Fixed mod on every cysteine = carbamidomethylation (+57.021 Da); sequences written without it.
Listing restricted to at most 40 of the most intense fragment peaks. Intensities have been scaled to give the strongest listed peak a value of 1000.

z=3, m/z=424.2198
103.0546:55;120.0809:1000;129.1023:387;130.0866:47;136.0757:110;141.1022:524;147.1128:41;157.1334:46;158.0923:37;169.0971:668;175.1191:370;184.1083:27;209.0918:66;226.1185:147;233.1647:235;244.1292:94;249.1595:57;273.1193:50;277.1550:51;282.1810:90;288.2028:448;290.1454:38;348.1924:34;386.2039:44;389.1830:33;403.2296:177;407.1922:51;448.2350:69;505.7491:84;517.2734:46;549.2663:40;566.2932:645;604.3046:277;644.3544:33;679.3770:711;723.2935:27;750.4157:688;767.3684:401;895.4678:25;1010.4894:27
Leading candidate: FIDKYSNDLR [0.99]
Mods: none; Monoisotopic mass: 1269.6354 Da; Error: +1.7 ppm; Precursor neutral mass: 1269.638 Da; Order taken from the database: F1-I2
Annotated peaks:
  120.0809 immonium F
  136.0757 immonium Y
  158.0923 y1-NH3
  175.1191 y1
  233.1647 a2
  244.1292 b4-NH3++
  288.2028 y2
  348.1924 a3
  386.2039 y3-NH3
  403.2296 y3
  407.1922 int(DKY)
  448.2350 y7++
  505.7491 y8++
  517.2734 y4
  604.3046 y5
  767.3684 y6
  895.4678 y7
  1010.4894 y8

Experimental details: The analysed material came from Segatella baroniae B14. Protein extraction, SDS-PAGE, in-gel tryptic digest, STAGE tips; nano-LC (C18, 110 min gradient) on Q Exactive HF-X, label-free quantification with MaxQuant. Sample details: strain: B14; material: cells; medium: M2-B. The digesting enzyme was trypsin. Fragmentation type: HCD.